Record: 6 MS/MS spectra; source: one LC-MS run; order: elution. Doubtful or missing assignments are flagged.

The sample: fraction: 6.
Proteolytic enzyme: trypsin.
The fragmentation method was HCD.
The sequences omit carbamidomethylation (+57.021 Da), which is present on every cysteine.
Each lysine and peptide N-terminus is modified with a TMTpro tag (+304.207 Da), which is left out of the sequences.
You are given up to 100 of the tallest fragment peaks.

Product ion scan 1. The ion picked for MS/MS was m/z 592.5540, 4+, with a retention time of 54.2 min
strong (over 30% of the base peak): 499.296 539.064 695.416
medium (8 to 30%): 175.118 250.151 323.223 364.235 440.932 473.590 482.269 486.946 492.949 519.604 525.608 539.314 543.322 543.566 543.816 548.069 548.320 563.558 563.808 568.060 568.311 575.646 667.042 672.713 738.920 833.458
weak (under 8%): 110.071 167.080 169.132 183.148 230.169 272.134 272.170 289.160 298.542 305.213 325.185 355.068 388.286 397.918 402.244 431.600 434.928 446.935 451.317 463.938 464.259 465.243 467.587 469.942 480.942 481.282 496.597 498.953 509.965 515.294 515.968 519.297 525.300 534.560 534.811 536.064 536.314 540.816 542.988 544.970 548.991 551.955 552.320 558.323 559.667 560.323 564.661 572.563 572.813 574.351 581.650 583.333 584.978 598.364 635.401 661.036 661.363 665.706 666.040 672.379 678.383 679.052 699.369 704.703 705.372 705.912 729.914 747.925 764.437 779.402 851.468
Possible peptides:
- KRQS[Phospho]TESS[Phospho]PVPLNR 45%
- KRQST[Phospho]ESS[Phospho]PVPLNR 40%
- KRQSTES[Phospho]S[Phospho]PVPLNR 5%
Fragment ions, taking the likeliest candidate: 499.296: y_4 | 695.416: y_6 | 175.118: y_1 | 473.590: b_6+++ | 482.269: y_4-NH3 | 250.151: y_4++ | 568.311: precursor-H3PO4++++ M+1 | 568.060: precursor-H3PO4++++ | 402.244: y_3 | 851.468: y_8-H3PO4 | 272.134: y_2-NH3 | 598.364: y_5 | 325.185: internal-PLN | 678.383: y_6-NH3 | 764.437: y_7-H3PO4 | 305.213: intact tag | 298.542: b_2+++ | 289.160: y_2 | 481.282: y_4-H2O

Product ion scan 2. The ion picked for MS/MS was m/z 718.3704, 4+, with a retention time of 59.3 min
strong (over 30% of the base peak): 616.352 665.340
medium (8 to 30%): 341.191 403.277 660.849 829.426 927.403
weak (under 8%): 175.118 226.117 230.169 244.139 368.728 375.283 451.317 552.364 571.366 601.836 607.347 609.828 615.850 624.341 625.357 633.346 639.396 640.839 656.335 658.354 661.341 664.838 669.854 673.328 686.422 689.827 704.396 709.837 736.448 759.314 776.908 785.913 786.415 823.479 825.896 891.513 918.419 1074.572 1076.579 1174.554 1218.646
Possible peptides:
- NREPPPPGS[Phospho]PPASPGPQSPSTK 80%
- another sequence or form 20%
Fragment ions: 736.448: y_4 | 609.828: b_9-H3PO4++ | 825.896: b_13-H2O++ | 451.317: y_1 | 1218.646: b_9-H3PO4 | 552.364: y_2 | 823.479: y_5 | 639.396: y_3 | 786.415: b_13-H3PO4++ M+1 | 368.728: y_4++ | 785.913: b_13-H3PO4++ | 704.396: b_3 | 658.354: b_10-H3PO4++ | 601.836: y_9++

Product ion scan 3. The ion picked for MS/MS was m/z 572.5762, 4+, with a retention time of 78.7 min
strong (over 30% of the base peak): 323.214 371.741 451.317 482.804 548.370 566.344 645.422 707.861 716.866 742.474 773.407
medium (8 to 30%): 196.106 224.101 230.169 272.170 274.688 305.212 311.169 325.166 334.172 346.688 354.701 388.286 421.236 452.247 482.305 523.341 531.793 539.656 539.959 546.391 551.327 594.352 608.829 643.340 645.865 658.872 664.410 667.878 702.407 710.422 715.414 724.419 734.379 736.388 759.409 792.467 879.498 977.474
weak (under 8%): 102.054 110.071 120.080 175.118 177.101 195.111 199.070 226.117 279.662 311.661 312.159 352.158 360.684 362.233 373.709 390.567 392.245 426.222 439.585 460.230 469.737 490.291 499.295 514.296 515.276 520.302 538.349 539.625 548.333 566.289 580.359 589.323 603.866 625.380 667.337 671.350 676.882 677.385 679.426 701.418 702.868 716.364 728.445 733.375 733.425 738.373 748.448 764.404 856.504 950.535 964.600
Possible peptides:
- KGTS[Phospho]PGSELPPPK 85%
- KGT[Phospho]SPGSELPPPK 15%
PTMs: phosphorylation on S4
Precursor error: -2.2 ppm
Matched intensity: 53%
Fragment ions, taking the likeliest candidate: 548.370: y_2 | 371.741: y_4++ | 451.317: y_1 | 645.422: y_3 | 323.214: y_3++ | 716.866: b_8++ | 707.861: b_8-H2O++ | 773.407: b_9++ | 482.804: b_4-H3PO4++ | 742.474: y_4 | 667.878: b_8-H3PO4++ | 643.340: b_7-H2O++ | 724.419: b_9-H3PO4++ | 274.688: y_2++ | 305.212: intact tag | 608.829: b_6++ | 531.793: b_4++ | 102.054: imm E | 195.111: internal-PP | 964.600: b_4-H3PO4 | 738.373: y_11-H2O++ | 764.404: b_9-H2O++

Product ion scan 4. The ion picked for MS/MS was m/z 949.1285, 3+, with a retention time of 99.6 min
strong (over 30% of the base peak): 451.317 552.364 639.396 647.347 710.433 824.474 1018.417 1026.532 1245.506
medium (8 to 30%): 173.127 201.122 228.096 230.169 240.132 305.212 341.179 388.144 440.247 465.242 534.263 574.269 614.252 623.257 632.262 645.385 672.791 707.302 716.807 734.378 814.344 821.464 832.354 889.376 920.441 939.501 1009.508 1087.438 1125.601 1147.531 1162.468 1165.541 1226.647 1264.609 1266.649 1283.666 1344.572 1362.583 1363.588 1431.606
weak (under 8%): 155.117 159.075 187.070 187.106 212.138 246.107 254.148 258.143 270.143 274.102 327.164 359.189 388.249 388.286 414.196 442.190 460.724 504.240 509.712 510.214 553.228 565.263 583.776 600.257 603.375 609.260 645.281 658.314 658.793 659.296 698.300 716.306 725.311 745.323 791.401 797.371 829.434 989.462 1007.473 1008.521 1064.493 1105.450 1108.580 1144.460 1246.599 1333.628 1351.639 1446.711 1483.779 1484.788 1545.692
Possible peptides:
- CS[Phospho]LSGESGTVSLGTVSDNASTK 99%
PTMs: phosphorylation on S2
Precursor error: -2.5 ppm
Matched intensity: 74%
Fragment ions: 639.396: y_3 | 1026.532: y_7 | 451.317: y_1 | 552.364: y_2 | 1018.417: b_6 | 647.347: b_3-H3PO4 | 1245.506: b_9-H2O | 710.433: y_4 | 824.474: y_5 | 1283.666: y_10 | 939.501: y_6 | 814.344: b_4-H2O | 920.441: b_6-H3PO4 | 1009.508: y_7-NH3 | 1431.606: b_11-H2O | 1344.572: b_10-H2O | 534.263: b_2-H3PO4 | 1125.601: y_8 | 465.242: b_1 | 1087.438: b_7-H2O | 832.354: b_4 | 228.096: internal-SGT-H2O | 201.122: internal-LS | 305.212: intact tag | 173.127: internal-LS-CO | 240.132: internal-LSG-H2O | 734.378: b_4-H3PO4 | 1264.609: b_10-H3PO4 | 1266.649: y_10-NH3 | 388.144: internal-SDNA | 889.376: b_5 | 1165.541: b_9-H3PO4 | 1363.588: b_10 M+1 | 1226.647: y_9 | 1362.583: b_10 | 1162.468: b_8 | 187.070: internal-GE | 159.075: internal-GT | 1008.521: y_7-H2O | 1105.450: b_7 | 1007.473: b_7-H3PO4 | 791.401: b_5-H3PO4 | 1144.460: b_8-H2O | 745.323: b_3 | 187.106: internal-VS | 274.102: internal-SGE | 1064.493: b_8-H3PO4 | 1484.788: y_12 M+1 | 1483.779: y_12 | 1351.639: b_11-H3PO4 | 246.107: internal-SGT | 359.189: internal-SLGT | 258.143: internal-LSG | 1108.580: y_8-NH3

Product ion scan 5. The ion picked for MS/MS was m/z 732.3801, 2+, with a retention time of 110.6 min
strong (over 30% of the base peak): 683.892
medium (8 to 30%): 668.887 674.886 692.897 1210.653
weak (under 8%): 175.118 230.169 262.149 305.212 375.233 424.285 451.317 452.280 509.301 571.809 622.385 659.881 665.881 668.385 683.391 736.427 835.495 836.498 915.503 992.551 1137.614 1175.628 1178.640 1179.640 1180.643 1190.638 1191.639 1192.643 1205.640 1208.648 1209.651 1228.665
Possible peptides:
- FGLNVS[Phospho]SISR 45%
- FGLNVSS[Phospho]ISR 45%
Fragment ions, taking the likeliest candidate: 175.118: y_1 | 452.280: b_1 | 736.427: b_4 | 683.391: precursor-H3PO4++ | 375.233: y_3 | 835.495: b_5 | 262.149: y_2 | 305.212: intact tag | 509.301: b_2 | 622.385: b_3 | 424.285: a_1

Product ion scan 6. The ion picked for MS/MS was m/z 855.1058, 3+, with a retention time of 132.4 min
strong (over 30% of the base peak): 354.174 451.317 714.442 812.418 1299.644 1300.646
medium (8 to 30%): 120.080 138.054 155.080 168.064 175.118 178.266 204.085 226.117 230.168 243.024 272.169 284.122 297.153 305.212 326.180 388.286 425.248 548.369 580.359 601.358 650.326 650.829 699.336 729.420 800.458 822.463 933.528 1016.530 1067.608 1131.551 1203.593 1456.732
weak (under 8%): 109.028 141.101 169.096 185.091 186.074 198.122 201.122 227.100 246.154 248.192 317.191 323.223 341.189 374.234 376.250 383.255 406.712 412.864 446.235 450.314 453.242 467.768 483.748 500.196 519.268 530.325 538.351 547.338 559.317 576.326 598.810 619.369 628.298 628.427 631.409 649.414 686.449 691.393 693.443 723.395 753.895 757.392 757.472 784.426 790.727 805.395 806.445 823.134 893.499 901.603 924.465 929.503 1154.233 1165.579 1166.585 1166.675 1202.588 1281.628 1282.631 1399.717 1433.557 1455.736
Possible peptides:
- S[Phospho]GVALPGAAGVPADSEAGLLEAAR 95%
PTMs: phosphorylation on S1
Precursor error: -2.3 ppm
Matched intensity: 57%
Fragment ions: 1300.646: y_13 M+1 | 1299.644: y_13 | 812.418: b_5 | 714.442: b_5-H3PO4 | 354.174: internal-PGAAG | 226.117: internal-PGA | 305.212: intact tag | 699.336: b_4 | 1016.530: y_10 | 297.153: internal-PGAA | 601.358: b_4-H3PO4 | 800.458: y_8 | 729.420: y_7 | 284.122: internal-PAD | 175.118: y_1 | 1067.608: b_10-H3PO4 | 1131.551: y_11 | 650.326: y_13++ | 1456.732: y_15 M+1 | 317.191: y_3 | 453.242: internal-PGAAGV | 1282.631: y_13-H2O M+1 | 628.298: b_3 | 1202.588: y_12 | 1455.736: y_15 | 559.317: y_5 | 784.426: a_5 | 1281.628: y_13-H2O | 1166.675: b_11-H3PO4 | 246.154: y_2 | 924.465: y_20-NH3++ | 530.325: b_3-H3PO4 | 929.503: y_9 | 1165.579: b_10 | 446.235: y_4 | 500.196: internal-PADSE